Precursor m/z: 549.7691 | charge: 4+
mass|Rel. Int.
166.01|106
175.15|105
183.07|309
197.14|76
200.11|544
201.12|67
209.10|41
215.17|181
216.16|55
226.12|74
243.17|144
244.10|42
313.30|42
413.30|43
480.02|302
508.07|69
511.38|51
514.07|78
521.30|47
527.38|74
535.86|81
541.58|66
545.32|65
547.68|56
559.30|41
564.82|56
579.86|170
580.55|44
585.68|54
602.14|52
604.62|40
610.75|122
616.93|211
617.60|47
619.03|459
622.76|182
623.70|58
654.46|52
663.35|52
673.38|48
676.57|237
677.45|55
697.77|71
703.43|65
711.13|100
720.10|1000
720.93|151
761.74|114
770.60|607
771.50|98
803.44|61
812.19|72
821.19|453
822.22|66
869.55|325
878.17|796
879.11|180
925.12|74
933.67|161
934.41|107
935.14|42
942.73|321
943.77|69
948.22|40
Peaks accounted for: 720.10 y11(2+); 878.17 y14(2+); 770.60 y12(2+); 200.11 b2; 619.03 y9(2+); 821.19 y13(2+); 942.73 y15(2+); 183.07 b2-NH3; 480.02 y7(2+); 676.57 y10(2+); 933.67 y15-H2O(2+); 175.15 y1; 711.13 y11-H2O(2+); 527.38 y4-H2O; 697.77 b12(2+); 545.32 y4; 673.38 y5; 313.30 b3
Putative IDs:
- AQIENTTSDYDREKLQER | 99%
Precursor mass error: +0.8 ppm
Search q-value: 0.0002
Protein: Chaperonin GroEL (groL, A0ABU5LUD5)
Position in protein: 351-368

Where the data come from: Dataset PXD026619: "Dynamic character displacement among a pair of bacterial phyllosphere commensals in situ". Species listed for the study: Rhizobium sp. Leaf68 and Sphingomonas sp. Leaf257. Enzyme used for proteolysis: trypsin. The spectra come from Orbitrap Fusion, and fragmentation was by HCD. Fragment m/z values are accurate only to about 0.5.